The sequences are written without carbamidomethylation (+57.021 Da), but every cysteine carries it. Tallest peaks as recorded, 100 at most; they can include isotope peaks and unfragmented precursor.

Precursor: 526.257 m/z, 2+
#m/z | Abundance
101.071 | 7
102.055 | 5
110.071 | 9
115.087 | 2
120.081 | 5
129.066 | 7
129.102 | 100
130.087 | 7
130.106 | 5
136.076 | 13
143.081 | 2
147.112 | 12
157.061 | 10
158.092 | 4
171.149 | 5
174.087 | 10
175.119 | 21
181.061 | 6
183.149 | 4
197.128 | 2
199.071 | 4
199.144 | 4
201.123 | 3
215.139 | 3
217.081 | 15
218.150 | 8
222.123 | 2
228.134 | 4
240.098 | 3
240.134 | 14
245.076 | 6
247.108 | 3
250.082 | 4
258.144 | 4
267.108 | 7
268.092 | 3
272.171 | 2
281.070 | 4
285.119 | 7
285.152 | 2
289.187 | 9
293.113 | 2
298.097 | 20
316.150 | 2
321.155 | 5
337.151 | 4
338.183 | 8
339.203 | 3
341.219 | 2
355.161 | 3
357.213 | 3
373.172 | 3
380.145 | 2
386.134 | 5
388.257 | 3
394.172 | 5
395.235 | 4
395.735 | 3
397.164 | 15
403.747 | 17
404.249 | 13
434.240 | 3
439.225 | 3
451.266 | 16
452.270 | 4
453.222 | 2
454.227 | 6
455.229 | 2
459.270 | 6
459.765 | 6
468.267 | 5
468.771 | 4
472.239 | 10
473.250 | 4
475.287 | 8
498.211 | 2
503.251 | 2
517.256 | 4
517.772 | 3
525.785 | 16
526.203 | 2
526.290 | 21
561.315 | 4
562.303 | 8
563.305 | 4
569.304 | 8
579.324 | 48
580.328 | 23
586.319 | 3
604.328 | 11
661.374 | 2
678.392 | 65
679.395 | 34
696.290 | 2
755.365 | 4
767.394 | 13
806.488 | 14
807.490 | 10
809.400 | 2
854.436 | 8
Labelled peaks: 129.10 is y1-H2O | 767.39 is y7 | 136.08 is immonium Y | 147.11 is y1 | 604.33 is y6 | 157.06 is b1 | 289.19 is y3 | 218.15 is y2 | 475.29 is y5 | 101.07 is immonium Q | 129.07 is a1 | 267.11 is b2-H2O | 130.09 is y1-NH3 | 285.12 is b2 | 102.06 is immonium E | 130.11 is y1-H2O isotope | 517.26 is parent-H2O++ | 439.23 is y8-H2O++ | 388.26 is y4 | 268.09 is b2-NH3 | 201.12 is y2-NH3 | 586.32 is y6-H2O
Peptide call: (fo)-QQYESVAAK
Chance of being right: 0.90
Close rivals: none
PTMs: formylation on the N-terminus
Molecular formula: C45H70N12O17
Intensity explained: 29%
Bond coverage: 8 of 8
Source protein: Vimentin (Vim, P20152)
Protein positions: 274-282
Organism: Mus musculus
Precursor neutral mass: 1050.499 Da
Residues whose order the peaks leave open: none

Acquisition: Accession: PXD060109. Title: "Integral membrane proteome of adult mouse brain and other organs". Species: Mus musculus. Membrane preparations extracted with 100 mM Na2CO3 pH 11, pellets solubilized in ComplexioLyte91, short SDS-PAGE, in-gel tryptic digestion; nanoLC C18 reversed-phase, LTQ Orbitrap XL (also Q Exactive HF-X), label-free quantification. The sample: genotype: wild type; material: spleen; extract: integral membrane fraction (carbonate-extracted); time: adult. Proteolytic enzyme: trypsin.